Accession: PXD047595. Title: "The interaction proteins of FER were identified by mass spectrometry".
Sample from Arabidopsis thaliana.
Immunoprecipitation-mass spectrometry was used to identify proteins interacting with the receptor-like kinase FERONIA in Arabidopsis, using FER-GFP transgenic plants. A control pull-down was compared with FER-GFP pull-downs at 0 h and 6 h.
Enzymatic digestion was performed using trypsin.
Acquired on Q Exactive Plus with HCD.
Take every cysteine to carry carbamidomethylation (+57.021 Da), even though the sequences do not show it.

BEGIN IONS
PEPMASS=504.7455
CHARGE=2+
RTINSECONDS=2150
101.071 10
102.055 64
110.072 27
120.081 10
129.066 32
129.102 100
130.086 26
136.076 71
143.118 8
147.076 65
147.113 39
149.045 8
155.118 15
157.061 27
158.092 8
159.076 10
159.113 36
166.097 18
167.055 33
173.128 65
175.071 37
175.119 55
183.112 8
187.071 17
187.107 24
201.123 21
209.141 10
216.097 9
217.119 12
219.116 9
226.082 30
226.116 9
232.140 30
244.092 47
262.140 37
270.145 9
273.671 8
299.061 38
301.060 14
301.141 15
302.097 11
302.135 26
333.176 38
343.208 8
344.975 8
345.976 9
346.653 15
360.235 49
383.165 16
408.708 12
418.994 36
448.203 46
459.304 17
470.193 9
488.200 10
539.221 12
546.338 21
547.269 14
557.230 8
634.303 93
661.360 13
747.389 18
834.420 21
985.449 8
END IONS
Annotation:
- y1 +K, 147.11
- y2 +D, 262.14
- y3 +A, 333.18
- y4 +D, 448.20
- y5 +V, 547.27
- y6 +S, 634.30
- y7 +I, 747.39
- y8 +S, 834.42
- b2 +SS, 175.07
- y1-H2O, 129.10
- y1-NH3, 130.09
- y8-H2O++, 408.71
- b2-H2O, 157.06
- b3-H2O, 244.09
- a2, 147.08
- internal DAD, 302.10
- internal SVD, 302.14
Sequence: SSSISVDADK
Certainty: 0.99
PTMs: none
Molecular formula: C40H69N11O19
Theoretical neutral mass: 1007.4771 Da
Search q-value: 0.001
Source protein: Small ribosomal subunit protein uS10c (RPS10, Q9LK61)
Protein's organism: Arabidopsis thaliana
Residues whose order the peaks leave open: none